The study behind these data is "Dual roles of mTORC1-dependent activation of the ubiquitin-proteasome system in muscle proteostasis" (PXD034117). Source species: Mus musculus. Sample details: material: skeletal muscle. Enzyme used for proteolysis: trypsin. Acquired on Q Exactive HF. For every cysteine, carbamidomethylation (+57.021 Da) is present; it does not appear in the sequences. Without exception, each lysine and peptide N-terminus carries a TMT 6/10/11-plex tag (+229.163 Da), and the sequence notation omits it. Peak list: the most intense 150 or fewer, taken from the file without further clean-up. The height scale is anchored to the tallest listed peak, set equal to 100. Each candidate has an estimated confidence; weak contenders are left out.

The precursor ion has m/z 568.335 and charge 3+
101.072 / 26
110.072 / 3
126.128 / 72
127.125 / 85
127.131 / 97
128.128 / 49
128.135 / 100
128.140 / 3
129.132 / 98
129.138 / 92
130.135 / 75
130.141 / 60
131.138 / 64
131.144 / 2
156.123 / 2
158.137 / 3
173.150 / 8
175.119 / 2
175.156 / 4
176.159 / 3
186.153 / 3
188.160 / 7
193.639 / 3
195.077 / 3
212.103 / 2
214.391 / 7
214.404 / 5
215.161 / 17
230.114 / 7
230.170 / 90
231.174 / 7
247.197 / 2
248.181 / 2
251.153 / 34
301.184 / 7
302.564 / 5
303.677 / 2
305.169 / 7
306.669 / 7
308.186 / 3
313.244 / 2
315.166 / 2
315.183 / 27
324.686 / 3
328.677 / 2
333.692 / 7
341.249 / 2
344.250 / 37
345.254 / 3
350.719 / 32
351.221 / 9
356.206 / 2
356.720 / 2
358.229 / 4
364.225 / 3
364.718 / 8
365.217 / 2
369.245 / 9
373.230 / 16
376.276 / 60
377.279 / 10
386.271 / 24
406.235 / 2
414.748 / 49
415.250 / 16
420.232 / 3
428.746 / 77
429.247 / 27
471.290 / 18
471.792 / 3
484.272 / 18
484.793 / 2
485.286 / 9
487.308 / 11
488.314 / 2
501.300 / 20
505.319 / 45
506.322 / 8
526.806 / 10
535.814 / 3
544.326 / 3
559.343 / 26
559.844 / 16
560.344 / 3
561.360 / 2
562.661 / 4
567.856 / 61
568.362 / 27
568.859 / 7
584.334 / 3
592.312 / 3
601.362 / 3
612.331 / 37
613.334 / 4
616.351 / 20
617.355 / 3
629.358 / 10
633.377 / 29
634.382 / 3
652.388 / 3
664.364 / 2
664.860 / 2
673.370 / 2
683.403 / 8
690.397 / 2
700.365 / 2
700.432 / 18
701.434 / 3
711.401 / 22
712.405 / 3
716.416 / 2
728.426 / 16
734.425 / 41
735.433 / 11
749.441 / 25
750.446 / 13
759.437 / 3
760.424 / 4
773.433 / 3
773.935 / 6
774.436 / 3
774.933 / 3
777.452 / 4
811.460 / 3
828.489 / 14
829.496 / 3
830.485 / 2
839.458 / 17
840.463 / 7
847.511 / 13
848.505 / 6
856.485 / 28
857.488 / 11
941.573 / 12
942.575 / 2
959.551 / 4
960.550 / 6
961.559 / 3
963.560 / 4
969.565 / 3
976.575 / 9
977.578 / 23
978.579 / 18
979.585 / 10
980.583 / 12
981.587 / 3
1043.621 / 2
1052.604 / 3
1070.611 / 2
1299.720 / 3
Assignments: y1+ at 376.276; y2+ at 505.319; y3+ at 633.377; y4+ at 734.425; y5+ at 847.511; b1+ at 386.271; b1++ at 193.639; b2+ at 501.300; b2++ at 251.153; b3+ at 629.358; b3++ at 315.183; b4+ at 728.426; b4++ at 364.718; b5+ at 856.485; b5++ at 428.746; b6+ at 969.565; b6++ at 485.286; b7+ at 1070.611; b7++ at 535.814; b9++ at 664.364; y2-H2O+ at 487.308; y3-NH3+ at 616.351; y3-H2O++ at 308.186; y4-H2O+ at 716.416; y5-NH3+ at 830.485; y9-H2O+ at 1299.720; b2-NH3+ at 484.272; b3-NH3+ at 612.331; b3-NH3++ at 306.669; b4-NH3+ at 711.401; b4-NH3++ at 356.206; b5-NH3+ at 839.458; b5-NH3++ at 420.232; b7-H2O+ at 1052.604; b7-H2O++ at 526.806; a3+ at 601.362; a4+ at 700.432; a5+ at 828.489; a6+ at 941.573; prec-NH3+++ at 562.661; internal TQ-H2O at 212.103; internal TQ at 230.114; immonium Q at 101.072; tag ion at 230.170; reporter at 126.128; reporter at 127.125; reporter at 127.131; reporter at 128.128; reporter at 128.135; reporter at 128.140; reporter at 129.132; reporter at 129.138; reporter at 130.135; reporter at 130.141; reporter at 131.138; reporter at 131.144; tag ion iso1 at 231.174; b4++ iso1 at 365.217; y1+ iso1 at 377.279; b5++ iso1 at 429.247; y2-H2O+ iso1 at 488.314; y2+ iso1 at 506.322; b3-NH3+ iso1 at 613.334; y3-NH3+ iso1 at 617.355; y3+ iso1 at 634.382; b9++ iso1 at 664.860; a4+ iso1 at 701.434; b4-NH3+ iso1 at 712.405; y4+ iso1 at 735.433; a5+ iso1 at 829.496; b5-NH3+ iso1 at 840.463; b5+ iso1 at 857.488; a6+ iso1 at 942.575
Best candidate: RDQVQITQEK
How sure: 99%
Modified residues: only the fixed ones
Share of listed intensity explained: 72%
Protein match: Titin (Ttn, A2ASS6)
Position in protein: 638-647
Protein's organism: Mus musculus
Measured neutral mass: 1701.983 Da
Order not fixed by the main ion series: none